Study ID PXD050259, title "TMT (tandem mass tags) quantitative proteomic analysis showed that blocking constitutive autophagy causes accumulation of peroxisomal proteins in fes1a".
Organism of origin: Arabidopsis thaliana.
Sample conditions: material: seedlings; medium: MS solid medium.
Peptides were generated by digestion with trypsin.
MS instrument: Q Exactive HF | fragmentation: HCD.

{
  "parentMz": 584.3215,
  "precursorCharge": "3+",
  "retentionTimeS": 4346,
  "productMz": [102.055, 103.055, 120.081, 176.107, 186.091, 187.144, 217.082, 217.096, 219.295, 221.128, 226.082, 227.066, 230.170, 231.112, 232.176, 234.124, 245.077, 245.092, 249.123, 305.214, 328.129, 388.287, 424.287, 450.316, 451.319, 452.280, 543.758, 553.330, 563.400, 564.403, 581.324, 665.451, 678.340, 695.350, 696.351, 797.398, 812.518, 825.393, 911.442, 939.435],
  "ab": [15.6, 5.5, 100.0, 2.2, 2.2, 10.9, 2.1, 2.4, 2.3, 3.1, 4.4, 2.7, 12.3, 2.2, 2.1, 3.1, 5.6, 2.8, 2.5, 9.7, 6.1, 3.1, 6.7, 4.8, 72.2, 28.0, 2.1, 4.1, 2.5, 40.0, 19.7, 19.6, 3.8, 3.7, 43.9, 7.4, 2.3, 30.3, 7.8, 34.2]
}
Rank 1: [TMTpro]-FEDENFTLK[TMTpro]
Confidence: 99%
Precursor error: -0.4 ppm | Explained intensity: 86% | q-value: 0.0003 | Measured neutral mass: 1749.943 Da | Order not shown by the fragments: none
Fragment assignments:
102.055: Imm-E
120.081: Imm-F
217.082: int(ED-CO)
221.128: int(FT-CO)
227.066: int(ED-H2O)
231.112: int(FT-H2O)
245.077: int(ED)
249.123: int(FT)
305.214: tag ion
424.287: a1
451.319: y1
452.280: b1
553.330: a2
564.403: y2
581.324: b2
665.451: y3
678.340: b3-H2O
696.351: b3
797.398: a4
812.518: y4
825.393: b4
911.442: a5
939.435: b5